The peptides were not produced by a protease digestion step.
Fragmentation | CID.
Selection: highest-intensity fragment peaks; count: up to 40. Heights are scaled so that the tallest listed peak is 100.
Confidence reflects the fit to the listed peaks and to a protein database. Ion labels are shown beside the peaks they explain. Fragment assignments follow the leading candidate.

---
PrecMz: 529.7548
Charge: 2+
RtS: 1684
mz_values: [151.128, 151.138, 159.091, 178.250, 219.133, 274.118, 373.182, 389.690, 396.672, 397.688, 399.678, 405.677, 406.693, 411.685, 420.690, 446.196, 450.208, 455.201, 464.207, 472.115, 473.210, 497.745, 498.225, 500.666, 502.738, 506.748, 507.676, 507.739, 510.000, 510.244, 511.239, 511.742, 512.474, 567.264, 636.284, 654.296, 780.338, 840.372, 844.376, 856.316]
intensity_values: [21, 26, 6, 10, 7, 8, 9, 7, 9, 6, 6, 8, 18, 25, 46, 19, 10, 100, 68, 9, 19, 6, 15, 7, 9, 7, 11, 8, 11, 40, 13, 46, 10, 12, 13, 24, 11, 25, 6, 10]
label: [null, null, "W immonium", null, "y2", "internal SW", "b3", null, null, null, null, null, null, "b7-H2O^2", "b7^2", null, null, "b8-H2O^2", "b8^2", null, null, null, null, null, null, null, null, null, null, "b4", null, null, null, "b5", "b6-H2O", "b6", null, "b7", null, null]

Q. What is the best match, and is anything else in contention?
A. TRDHGSWSL
Confidence in the match: 0.99